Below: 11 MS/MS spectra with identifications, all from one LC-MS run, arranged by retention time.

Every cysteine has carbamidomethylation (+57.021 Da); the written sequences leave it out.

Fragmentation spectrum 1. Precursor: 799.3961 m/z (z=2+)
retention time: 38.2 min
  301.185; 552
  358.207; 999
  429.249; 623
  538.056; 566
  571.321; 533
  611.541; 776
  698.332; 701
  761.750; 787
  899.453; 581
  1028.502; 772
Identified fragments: 301.185 is y3 | 358.207 is y4 | 429.249 is y5 | 571.321 is y7 | 698.332 is y14-H2O^2+ | 899.453 is y10 | 1028.502 is y11
Shortlist:
#1 IAQQEEEQAAAAGPGK, good
Modifications: none
Molecular formula: C66H108N20O26
Intensity explained: 69%
Cleavages seen: 6 of 15
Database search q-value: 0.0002

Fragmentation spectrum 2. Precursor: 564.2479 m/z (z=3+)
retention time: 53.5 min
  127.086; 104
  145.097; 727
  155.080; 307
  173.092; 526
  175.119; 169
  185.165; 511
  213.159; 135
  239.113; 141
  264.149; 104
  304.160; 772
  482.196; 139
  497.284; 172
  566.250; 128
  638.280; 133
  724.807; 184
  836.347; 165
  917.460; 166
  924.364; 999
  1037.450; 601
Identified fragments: 145.097 is a2 | 155.080 is b2-H2O | 173.092 is b2 | 175.119 is y1 | 239.113 is TH internal | 304.160 is y2 | 566.250 is y4 | 638.280 is y11^2+ | 924.364 is y8 | 1037.450 is y9
Shortlist:
#1 ATAGDTHLGGEDFDER, good
Modifications: none
Molecular formula: C69H103N21O29
Intensity explained: 73%
Cleavages seen: 7 of 15
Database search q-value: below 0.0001

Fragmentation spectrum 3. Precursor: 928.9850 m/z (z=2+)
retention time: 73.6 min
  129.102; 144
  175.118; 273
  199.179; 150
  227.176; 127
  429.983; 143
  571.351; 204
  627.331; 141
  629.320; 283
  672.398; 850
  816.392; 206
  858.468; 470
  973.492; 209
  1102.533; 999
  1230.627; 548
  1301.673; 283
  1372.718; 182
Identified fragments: 175.118 is y1 | 199.179 is a2 | 227.176 is b2 | 571.351 is y5 | 627.331 is b6 | 672.398 is y6 | 858.468 is y8 | 973.492 is y9 | 1102.533 is y10 | 1230.627 is y11 | 1301.673 is y12 | 1372.718 is y13
Shortlist:
#1 LLEEAAKEDADTPVSLR, firm
Modifications: none
Molecular formula: C79H133N21O30
Intensity explained: 85%
Cleavages seen: 10 of 16
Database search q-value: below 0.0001

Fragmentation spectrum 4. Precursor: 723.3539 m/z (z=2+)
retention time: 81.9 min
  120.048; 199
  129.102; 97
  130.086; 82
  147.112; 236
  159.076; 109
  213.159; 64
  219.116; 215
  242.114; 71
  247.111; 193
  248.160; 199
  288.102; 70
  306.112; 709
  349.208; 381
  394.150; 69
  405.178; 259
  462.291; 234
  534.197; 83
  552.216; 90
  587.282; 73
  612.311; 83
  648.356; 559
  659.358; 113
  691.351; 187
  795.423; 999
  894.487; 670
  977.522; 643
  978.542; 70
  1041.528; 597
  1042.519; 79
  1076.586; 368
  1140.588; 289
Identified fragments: 129.102 is y1-H2O | 130.086 is y1-NH3 | 147.112 is y1 | 159.076 is b2 | 219.116 is M[+15.9949]V-CO internal | 242.114 is b3-CH4SO | 247.111 is M[+15.9949]V internal | 248.160 is y2 | 288.102 is b3-H2O | 306.112 is b3 | 349.208 is y3 | 405.178 is b4 | 462.291 is y4 | 534.197 is b5-H2O | 552.216 is b5 | 587.282 is b6-CH4SO | 648.356 is y6 | 691.351 is precursor-CH4SO^2+ | 795.423 is y7 | 894.487 is y8 | 977.522 is y9-CH4SO | 1041.528 is y9 | 1140.588 is y10
Shortlist:
#1 TGM[+15.9949]VM[+15.9949]VFGEITTK, firm
Modifications: oxidation on M3 and oxidation on M5
Molecular formula: C62H104N14O21S2
Intensity explained: 87%
Cleavages seen: 10 of 12
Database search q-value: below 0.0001

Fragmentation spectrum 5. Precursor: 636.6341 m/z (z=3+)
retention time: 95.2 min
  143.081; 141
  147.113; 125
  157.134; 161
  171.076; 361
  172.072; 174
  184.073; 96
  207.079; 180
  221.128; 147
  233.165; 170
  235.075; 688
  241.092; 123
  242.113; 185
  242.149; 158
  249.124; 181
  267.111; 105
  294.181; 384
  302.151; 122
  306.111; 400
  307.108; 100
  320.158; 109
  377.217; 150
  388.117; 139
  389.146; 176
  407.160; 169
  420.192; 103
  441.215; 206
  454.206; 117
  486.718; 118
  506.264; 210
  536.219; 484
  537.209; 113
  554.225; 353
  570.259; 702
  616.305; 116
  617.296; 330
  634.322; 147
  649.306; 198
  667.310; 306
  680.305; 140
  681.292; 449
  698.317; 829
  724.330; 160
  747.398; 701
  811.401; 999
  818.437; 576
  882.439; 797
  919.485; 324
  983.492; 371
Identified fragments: 147.113 is y1 | 171.076 is b2-CH4SO | 172.072 is GN internal | 207.079 is a2 | 221.128 is TF-CO internal | 235.075 is b2 | 242.113 is b3-CH4SO | 242.149 is IQ internal | 249.124 is TF internal | 294.181 is y2 | 302.151 is ATF-H2O internal | 306.111 is b3 | 320.158 is ATF internal | 377.217 is y3-CH4SO | 389.146 is b4-H2O | 407.160 is b4 | 441.215 is y3 | 506.264 is y4-CH4SO | 536.219 is b5-H2O | 554.225 is b5 | 570.259 is y4 | 634.322 is y5-CH4SO | 649.306 is b6-H2O | 667.310 is b6 | 680.305 is y5-H2O | 681.292 is y5-NH3 | 698.317 is y5 | 724.330 is b7 | 747.398 is y6-CH4SO | 811.401 is y6 | 818.437 is y7-CH4SO | 882.439 is y7 | 919.485 is y8-CH4SO | 983.492 is y8
Shortlist:
#1 M[+15.9949]SATFIGNSTAIQEM[+15.9949]FK, firm
Modifications: oxidation on M1 and oxidation on M15
Molecular formula: C82H130N20O28S2
Intensity explained: 86%
Cleavages seen: 14 of 16
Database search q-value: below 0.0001

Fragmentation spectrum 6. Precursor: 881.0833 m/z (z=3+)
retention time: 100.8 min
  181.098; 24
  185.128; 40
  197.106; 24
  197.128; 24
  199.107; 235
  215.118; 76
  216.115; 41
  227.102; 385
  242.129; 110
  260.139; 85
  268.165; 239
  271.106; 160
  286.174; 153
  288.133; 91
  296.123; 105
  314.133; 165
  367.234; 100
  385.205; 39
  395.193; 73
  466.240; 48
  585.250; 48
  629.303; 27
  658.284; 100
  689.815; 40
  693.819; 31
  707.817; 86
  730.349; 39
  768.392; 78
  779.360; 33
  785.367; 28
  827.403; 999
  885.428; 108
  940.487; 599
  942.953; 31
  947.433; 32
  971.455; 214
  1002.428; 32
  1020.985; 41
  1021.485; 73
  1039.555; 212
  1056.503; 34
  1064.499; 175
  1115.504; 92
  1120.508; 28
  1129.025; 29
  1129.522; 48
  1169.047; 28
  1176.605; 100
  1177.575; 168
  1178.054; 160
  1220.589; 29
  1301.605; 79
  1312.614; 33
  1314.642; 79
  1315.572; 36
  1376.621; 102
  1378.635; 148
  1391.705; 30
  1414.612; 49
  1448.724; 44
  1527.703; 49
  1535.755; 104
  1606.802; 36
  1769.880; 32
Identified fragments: 181.098 is TP-H2O internal | 199.107 is TP internal | 227.102 is PE internal | 260.139 is a2 | 288.133 is b2 | 296.123 is PES-H2O internal | 314.133 is PES internal | 466.240 is y4 | 585.250 is PESVGD internal | 629.303 is y5 | 730.349 is y6 | 768.392 is y14^2+ | 785.367 is y22^3+ | 827.403 is y7 | 885.428 is y16^2+ | 940.487 is y8 | 942.953 is y17^2+ | 947.433 is b18-H2O^2+ | 971.455 is y18^2+ | 1020.985 is y19^2+ | 1021.485 is y19^2+ isotope | 1039.555 is y9 | 1064.499 is y20^2+ | 1120.508 is y21-NH3^2+ | 1129.025 is y21^2+ | 1129.522 is y21^2+ isotope | 1169.047 is y22-NH3^2+ | 1176.605 is y10 | 1391.705 is y12 | 1448.724 is y13 | 1535.755 is y14 | 1606.802 is y15
Shortlist:
#1 WTPESVGDYASGTNHVLPTYGYAR, firm
Modifications: none
Molecular formula: C119H169N31O38
Intensity explained: 63%
Cleavages seen: 18 of 23
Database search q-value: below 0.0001

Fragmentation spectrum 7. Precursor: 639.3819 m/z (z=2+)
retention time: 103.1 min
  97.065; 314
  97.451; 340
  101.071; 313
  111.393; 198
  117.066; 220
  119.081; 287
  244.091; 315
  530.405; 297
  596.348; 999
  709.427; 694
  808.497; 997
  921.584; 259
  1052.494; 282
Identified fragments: 101.071 is a2 | 244.091 is b3 | 596.348 is y6 | 709.427 is y7 | 808.497 is y8 | 921.584 is y9
Shortlist:
#1 GADLIVIPAGVPR, good
Modifications: none
Molecular formula: C58H100N16O16
Intensity explained: 65%
Cleavages seen: 5 of 12
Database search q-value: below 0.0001

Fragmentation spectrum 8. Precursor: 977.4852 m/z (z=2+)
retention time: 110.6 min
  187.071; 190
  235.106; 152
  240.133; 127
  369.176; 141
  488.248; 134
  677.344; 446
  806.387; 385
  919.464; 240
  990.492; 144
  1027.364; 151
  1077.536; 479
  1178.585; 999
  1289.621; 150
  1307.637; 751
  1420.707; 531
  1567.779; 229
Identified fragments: 187.071 is b2 | 235.106 is SF internal | 369.176 is b4-H2O | 677.344 is y6 | 806.387 is y7 | 919.464 is y8 | 990.492 is y9 | 1077.536 is y10 | 1178.585 is y11 | 1289.621 is y12-H2O | 1307.637 is y12 | 1420.707 is y13 | 1567.779 is y14
Shortlist:
#1 EGLSFIETSALESTNVEK, firm
Modifications: none
Molecular formula: C84H136N20O33
Intensity explained: 92%
Cleavages seen: 10 of 17
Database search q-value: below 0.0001

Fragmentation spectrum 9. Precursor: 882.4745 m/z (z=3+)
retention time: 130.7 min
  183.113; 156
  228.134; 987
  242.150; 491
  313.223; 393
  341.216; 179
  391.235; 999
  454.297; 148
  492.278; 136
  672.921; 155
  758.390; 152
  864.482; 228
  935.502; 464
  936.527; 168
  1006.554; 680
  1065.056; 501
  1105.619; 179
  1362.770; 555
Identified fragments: 228.134 is b3 | 242.150 is GAL internal | 313.223 is a4 | 341.216 is b4 | 391.235 is y3 | 454.297 is b5 | 492.278 is y4 | 864.482 is y8 | 935.502 is y9 | 1006.554 is y10 | 1105.619 is y11 | 1362.770 is y14
Shortlist:
#1 VGALLM[+15.9949]VDM[+15.9949]AHISGLVAAGTLTTPFK, good
Modifications: oxidation on M6 and oxidation on M9
Molecular formula: C118H197N29O35S2
Intensity explained: 83%
Cleavages seen: 10 of 25
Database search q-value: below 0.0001

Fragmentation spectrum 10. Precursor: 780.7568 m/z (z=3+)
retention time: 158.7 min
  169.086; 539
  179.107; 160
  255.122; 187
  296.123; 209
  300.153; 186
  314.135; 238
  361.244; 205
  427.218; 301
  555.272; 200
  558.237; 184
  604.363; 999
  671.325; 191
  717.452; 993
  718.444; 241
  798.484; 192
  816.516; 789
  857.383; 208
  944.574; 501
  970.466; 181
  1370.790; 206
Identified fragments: 296.123 is PSE-H2O internal | 300.153 is b3 | 314.135 is PSE internal | 361.244 is y3 | 427.218 is ELPS internal | 555.272 is PSELQ internal | 558.237 is b5 | 604.363 is y6 | 671.325 is b6 | 717.452 is y7 | 816.516 is y8 | 857.383 is b8 | 944.574 is y9 | 970.466 is b9 | 1370.790 is y13
Shortlist:
#1 EAVEELGELPSELQVLGSVLTK, good
Modifications: none
Molecular formula: C103H174N24O37
Intensity explained: 81%
Cleavages seen: 10 of 21
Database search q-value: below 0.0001

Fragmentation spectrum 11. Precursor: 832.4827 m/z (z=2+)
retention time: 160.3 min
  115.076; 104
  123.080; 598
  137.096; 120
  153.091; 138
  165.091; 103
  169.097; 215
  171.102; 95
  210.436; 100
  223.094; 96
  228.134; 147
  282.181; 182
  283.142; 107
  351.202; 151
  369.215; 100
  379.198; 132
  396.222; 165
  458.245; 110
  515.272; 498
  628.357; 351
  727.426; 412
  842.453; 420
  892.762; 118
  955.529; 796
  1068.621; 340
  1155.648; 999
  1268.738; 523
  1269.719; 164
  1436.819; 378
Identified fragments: 169.097 is PA internal | 228.134 is b2 | 282.181 is PAL internal | 283.142 is NPA internal | 369.215 is PALS internal | 379.198 is b4-NH3 | 396.222 is b4 | 458.245 is y3 | 515.272 is y4 | 628.357 is y5 | 727.426 is y6 | 842.453 is y7 | 955.529 is y8 | 1068.621 is y9 | 1155.648 is y10 | 1268.738 is y11 | 1436.819 is y13
Shortlist:
#1 LNPALSILDVLGPWR, firm
Modifications: none
Molecular formula: C78H126N20O20
Intensity explained: 77%
Cleavages seen: 10 of 14
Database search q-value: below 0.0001

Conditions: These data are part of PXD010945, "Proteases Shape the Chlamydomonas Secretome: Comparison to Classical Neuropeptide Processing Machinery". The sample was prepared from Chlamydomonas reinhardtii. Conditions of this sample: material: soluble secretome of mating gametes; extract: SDS-PAGE gel slice, tryptic digest. Proteins were digested with trypsin. Spectrometer: Orbitrap Fusion.